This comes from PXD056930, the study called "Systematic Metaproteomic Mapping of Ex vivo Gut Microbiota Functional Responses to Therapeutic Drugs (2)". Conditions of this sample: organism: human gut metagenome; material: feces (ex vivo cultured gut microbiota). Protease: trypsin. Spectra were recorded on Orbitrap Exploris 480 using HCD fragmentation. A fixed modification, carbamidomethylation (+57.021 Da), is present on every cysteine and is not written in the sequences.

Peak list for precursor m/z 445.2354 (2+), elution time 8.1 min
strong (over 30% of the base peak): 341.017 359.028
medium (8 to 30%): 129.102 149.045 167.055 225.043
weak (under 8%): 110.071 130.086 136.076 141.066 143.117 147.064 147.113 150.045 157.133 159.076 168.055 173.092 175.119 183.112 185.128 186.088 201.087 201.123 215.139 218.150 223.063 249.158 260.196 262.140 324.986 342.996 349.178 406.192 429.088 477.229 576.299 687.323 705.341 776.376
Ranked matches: {"IAEVAGSDK": "90%"}
Modifications: none
Molecular formula: C37H64N10O15
Monoisotopic mass: 888.4553 Da
Share of listed intensity explained: 19%
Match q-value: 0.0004
Peak labels: 147.11 = y1 +K, 262.14 = y2 +D, 406.19 = y4 +GS, 477.23 = y5 +A, 576.30 = y6 +V, 705.34 = y7 +E, 776.38 = y8 +A, 185.13 = b2 +IA, 129.10 = y1-H2O, 130.09 = y1-NH3, 687.32 = y7-H2O, 157.13 = a2